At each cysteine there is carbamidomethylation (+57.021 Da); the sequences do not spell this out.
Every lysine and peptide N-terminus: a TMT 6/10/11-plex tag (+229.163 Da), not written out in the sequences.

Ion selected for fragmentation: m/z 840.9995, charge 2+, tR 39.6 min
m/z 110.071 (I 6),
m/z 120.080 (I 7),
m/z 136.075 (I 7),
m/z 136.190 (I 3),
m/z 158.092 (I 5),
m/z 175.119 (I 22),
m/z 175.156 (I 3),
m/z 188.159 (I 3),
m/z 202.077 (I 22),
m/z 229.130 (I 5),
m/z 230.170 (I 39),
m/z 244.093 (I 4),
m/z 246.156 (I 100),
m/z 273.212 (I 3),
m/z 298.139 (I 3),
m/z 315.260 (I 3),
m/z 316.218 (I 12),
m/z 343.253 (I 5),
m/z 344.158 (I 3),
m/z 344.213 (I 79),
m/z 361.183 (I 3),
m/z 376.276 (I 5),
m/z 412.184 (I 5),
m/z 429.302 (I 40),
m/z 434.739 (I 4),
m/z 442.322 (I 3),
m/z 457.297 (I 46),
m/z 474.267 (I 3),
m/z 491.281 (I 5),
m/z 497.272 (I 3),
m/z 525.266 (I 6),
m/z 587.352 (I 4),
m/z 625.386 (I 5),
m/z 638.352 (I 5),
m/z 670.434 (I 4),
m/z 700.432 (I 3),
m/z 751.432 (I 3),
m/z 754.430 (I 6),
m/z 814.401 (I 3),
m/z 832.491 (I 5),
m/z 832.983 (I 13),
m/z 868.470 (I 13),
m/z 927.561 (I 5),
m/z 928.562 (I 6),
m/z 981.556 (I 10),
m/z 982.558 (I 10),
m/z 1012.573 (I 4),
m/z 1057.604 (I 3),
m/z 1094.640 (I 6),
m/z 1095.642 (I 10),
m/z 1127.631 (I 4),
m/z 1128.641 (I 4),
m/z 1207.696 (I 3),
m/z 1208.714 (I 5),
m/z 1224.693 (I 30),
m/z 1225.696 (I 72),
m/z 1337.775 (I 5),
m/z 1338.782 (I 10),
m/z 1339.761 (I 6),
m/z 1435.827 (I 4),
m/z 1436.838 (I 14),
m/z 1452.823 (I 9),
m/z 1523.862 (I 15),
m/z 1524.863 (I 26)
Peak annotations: 175.119 y1, 246.156 y2, 361.183 y3, 474.267 y4, 587.352 y5, 700.432 y6, 927.561 y8, 1127.631 y10, 1224.693 y11, 1337.775 y12, 344.213 b1, 457.297 b2, 625.386 b4, 754.430 b5, 868.470 b6, 981.556 b7, 1094.640 b8, 1435.827 b11, 158.092 y1-NH3, 229.130 y2-NH3, 344.158 y3-NH3, 316.218 a1, 429.302 a2, 244.093 internal-EN, 298.139 internal-PAE, 412.184 internal-PAEN, 525.266 internal-PAENL, 638.352 internal-PAENLI, 230.170 tag ion, 982.558 b7 isotope, 1128.641 y10 isotope
Sequences that fit:
  NIPAENLIILDAR (confidence 0.99)
Elemental formula: C72[13C]4H130N19[15N]O22
Mass error: +4.2 ppm
Matched intensity: 63%
Backbone bonds with an ion: 12 of 12
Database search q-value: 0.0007

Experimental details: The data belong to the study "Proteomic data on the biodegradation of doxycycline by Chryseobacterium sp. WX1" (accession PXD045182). The sample was prepared from Chryseobacterium sp. P567. Conditions of this sample: strain: WX1; material: cells; time: 24 h; medium: doxycycline degradation medium. Protease for the digest: trypsin. MS instrument: Orbitrap Exploris 480 | fragmentation: HCD.